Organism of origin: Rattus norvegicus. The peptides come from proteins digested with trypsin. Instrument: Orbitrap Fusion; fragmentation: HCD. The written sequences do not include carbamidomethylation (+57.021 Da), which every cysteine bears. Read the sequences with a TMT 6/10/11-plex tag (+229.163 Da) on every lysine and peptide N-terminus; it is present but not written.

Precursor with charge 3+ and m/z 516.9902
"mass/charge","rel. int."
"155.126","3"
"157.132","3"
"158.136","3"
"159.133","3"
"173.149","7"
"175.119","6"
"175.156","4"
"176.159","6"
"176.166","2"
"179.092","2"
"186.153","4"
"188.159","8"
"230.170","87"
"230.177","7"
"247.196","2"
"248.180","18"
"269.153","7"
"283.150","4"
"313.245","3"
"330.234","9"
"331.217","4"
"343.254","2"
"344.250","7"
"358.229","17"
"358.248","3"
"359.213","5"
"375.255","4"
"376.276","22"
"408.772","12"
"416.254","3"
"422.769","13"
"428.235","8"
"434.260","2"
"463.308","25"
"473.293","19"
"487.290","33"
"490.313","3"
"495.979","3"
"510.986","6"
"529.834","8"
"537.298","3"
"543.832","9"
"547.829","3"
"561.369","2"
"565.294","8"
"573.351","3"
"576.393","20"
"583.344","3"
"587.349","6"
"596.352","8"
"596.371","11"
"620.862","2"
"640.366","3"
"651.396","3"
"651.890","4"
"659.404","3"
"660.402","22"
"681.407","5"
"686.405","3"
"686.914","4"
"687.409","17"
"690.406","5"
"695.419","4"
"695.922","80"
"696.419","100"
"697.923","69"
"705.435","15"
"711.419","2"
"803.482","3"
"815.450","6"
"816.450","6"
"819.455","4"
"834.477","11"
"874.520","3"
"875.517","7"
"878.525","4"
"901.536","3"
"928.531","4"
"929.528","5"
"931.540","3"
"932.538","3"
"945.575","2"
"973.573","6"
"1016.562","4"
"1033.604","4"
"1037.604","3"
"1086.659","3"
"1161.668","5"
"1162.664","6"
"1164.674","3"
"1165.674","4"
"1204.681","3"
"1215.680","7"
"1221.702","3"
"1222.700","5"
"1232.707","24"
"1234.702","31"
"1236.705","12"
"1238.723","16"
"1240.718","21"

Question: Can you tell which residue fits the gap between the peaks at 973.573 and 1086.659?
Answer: The gap is 113.086, which matches leucine or isoleucine (L/I), residue mass 113.084.

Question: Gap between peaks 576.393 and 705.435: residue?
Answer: Peak-to-peak difference 129.042; matches glutamate (E), residue mass 129.043.

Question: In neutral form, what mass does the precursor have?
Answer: (m/z − 1.00728) × 3 = 1547.949 Da.

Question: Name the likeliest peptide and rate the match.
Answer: QKEELSK 0.99

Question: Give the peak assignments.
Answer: 230.170 [whole tag]; 330.234 [a1]; 358.229 [b1]; 358.248 [b2++]; 376.276 [y1]; 422.769 [b3++]; 463.308 [y2]; 487.290 [b4++]; 510.986 [prec-H2O+++]; 543.832 [b5++]; 576.393 [y3]; 587.349 [b6++]; 596.371 [y6++]; 705.435 [y4]; 834.477 [y5]; 945.575 [a4]; 973.573 [b4]; 1086.659 [b5]

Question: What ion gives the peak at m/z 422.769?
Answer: It is b3++ at m/z 422.769: the first 3 residues (QKE), charge 2+.